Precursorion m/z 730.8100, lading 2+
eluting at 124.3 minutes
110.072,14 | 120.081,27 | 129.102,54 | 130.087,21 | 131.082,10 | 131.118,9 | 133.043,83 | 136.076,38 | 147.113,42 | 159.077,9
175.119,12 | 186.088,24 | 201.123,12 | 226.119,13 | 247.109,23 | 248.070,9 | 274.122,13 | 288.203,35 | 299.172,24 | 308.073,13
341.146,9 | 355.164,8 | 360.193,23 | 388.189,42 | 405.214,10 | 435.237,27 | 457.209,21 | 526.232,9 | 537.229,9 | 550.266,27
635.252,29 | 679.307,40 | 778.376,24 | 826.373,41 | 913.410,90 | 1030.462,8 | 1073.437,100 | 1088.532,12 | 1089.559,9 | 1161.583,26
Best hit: [Gln->pyro-Glu]-QYIC[Carbamidomethyl]SFEDC[Carbamidomethyl]KK
Estimated confidence: 99%
Modifications: cyclisation to pyroglutamate on the N-terminus, carbamidomethylation on C4 and carbamidomethylation on C9
Mass error: -3.9 ppm
Backbone bonds with an ion: 7 of 10
Protein: Transcription factor IIIA (GTF3A, Q92664)
Residues: 131-141
Taxon: Homo sapiens
Ion assignments:
110.072,14 <?> | 120.081,27 <imm F> | 129.102,54 <y1-H2O> | 130.087,21 <y1-NH3> | 131.082,10 <?> | 131.118,9 <?> | 133.043,83 <imm C(cam)> | 136.076,38 <imm Y> | 147.113,42 <y1> | 159.077,9 <?>
175.119,12 <?> | 186.088,24 <?> | 201.123,12 <?> | 226.119,13 <?> | 247.109,23 <a2> | 248.070,9 <int(C[Carbamidomethyl]S)> | 274.122,13 <int(IC[Carbamidomethyl])> | 288.203,35 <?> | 299.172,24 <?> | 308.073,13 <?>
341.146,9 <?> | 355.164,8 <?> | 360.193,23 <a3> | 388.189,42 <b3> | 405.214,10 <?> | 435.237,27 <y3> | 457.209,21 <y7²⁺> | 526.232,9 <?> | 537.229,9 <y8²⁺> | 550.266,27 <y4>
635.252,29 <b5> | 679.307,40 <y5> | 778.376,24 <?> | 826.373,41 <y6> | 913.410,90 <y7> | 1030.462,8 <?> | 1073.437,100 <y8> | 1088.532,12 <?> | 1089.559,9 <?> | 1161.583,26 <?>

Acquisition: The sample was taken from Homo sapiens. Sample details: strain: HEK293T; material: cells; method: Q Exactive, data-dependent MS/MS. The digest was prepared with trypsin. Fragmentation: HCD.